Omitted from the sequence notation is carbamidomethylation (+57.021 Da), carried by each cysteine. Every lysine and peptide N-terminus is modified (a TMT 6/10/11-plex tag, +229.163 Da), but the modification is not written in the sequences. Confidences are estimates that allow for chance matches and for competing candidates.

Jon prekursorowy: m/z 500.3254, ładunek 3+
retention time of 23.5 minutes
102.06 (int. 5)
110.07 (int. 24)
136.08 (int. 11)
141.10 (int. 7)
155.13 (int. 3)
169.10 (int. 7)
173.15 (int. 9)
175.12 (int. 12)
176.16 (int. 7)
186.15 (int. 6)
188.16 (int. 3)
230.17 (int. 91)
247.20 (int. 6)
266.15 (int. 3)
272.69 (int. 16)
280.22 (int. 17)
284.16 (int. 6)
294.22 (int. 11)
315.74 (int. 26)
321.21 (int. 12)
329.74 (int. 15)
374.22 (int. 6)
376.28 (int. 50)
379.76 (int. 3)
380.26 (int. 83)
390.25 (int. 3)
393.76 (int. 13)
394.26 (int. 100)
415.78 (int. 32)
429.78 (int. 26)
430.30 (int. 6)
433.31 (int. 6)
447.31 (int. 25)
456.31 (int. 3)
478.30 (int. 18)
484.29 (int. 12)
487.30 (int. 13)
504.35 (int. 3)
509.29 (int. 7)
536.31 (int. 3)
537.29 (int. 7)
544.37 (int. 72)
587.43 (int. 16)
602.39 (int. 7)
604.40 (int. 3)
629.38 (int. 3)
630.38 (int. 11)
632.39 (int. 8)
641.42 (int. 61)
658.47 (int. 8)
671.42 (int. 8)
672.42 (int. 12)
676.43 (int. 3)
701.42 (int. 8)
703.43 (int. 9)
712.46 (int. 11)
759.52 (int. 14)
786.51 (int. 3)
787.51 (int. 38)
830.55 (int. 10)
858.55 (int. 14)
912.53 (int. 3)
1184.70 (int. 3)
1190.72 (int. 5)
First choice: KAEAPPAK
Probability correct: 0.99
Chemical formula: C60[13C]12H122N13[15N]3O17; Backbone bonds with an ion: 7 of 7; Protein match: Titin (Ttn, A2ASS6); Position in protein: 11222-11229; Taxon: Mus musculus; Stretches of unproven order: none
Annotation:
| m/z | ion |
|---|---|
| 376.28 | y1 +K |
| 447.31 | y2 +A |
| 544.37 | y3 +P |
| 272.69 | y3^2 |
| 641.42 | y4 +P |
| 321.21 | y4^2 |
| 712.46 | y5 +A |
| 912.53 | y7 +AE |
| 587.43 | b1 +K |
| 294.22 | b1^2 |
| 658.47 | b2 +A |
| 329.74 | b2^2 |
| 787.51 | b3 +E |
| 394.26 | b3^2 |
| 858.55 | b4 +A |
| 429.78 | b4^2 |
| 478.30 | b5^2 +P |
| 759.52 | a3 |
| 830.55 | a4 |
| 141.10 | internal AP-28 |
| 169.10 | internal AP |
| 266.15 | internal APP |
| 102.06 | immonium E |
| 230.17 | whole tag |

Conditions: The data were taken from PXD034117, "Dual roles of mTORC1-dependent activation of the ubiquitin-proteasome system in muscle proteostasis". Material from Mus musculus was analysed. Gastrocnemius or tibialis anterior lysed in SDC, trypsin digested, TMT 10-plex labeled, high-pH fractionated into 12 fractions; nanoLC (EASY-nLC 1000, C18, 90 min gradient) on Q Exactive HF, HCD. Sample details: material: skeletal muscle. The proteins were cleaved with trypsin. Instrument of acquisition: Q Exactive HF.